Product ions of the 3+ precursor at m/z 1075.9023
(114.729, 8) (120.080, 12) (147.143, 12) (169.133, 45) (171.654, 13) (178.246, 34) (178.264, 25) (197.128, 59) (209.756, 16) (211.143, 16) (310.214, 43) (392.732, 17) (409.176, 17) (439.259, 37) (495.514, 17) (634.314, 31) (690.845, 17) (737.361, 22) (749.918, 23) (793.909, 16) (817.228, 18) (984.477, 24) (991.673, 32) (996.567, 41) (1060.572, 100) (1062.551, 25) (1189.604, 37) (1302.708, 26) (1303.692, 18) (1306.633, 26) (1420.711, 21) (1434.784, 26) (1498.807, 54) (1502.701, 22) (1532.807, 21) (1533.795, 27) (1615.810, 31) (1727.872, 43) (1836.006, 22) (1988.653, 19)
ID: FSPWILQDHTEFLIPVLEPIINTLM[+15.9949]DK
Match probability: 60%
Measured neutral mass: 3224.685 Da
Peak assignments: 409.18 = y3 +M[+15.9949]DK, 737.36 = y6 +NTL, 1060.57 = y9 +PII, 1189.60 = y10 +E, 1302.71 = y11 +L, 1498.81 = y13 +PV, 749.92 = y13^2+, 1727.87 = b14, 310.21 = int(IPV), 439.26 = int(PVLE), 120.08 = Imm-F

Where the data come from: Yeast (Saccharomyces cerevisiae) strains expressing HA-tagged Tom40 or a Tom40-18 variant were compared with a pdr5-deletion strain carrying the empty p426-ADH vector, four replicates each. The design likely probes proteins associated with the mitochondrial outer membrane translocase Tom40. Conditions of this sample: organism: Saccharomyces cerevisiae. The enzyme used for digestion was trypsin. The spectra were recorded with HCD fragmentation.